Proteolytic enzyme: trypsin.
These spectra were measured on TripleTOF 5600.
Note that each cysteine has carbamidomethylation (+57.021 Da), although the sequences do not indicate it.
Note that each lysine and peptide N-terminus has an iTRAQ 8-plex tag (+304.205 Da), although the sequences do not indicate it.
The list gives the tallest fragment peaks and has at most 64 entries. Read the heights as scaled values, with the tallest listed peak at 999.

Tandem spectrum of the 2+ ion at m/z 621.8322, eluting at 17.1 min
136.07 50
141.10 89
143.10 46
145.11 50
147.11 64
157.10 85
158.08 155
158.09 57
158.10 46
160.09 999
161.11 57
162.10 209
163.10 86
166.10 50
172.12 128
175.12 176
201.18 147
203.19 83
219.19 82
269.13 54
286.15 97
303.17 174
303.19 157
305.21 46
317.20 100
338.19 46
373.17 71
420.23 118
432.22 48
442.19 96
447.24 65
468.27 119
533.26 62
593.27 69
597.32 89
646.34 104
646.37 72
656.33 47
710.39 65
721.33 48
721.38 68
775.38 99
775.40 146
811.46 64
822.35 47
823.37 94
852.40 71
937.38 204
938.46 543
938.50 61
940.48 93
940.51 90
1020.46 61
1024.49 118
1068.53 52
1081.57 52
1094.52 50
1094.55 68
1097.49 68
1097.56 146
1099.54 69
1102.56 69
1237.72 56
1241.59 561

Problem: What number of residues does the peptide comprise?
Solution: 7 residues.

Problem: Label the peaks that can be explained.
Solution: 175.12 is y1, 303.17 is y2, 432.22 is y3, 533.26 is y4, 646.34 is y5, 775.40 is y6, 468.27 is b1, 597.32 is b2, 710.39 is b3, 811.46 is b4, 940.48 is b5, 1068.53 is b6, 158.09 is y1-NH3, 286.15 is y2-NH3, 136.07 is imm. Y, 305.21 is intact tag

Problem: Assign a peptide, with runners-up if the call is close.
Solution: YEITEQR
Probability correct: 99%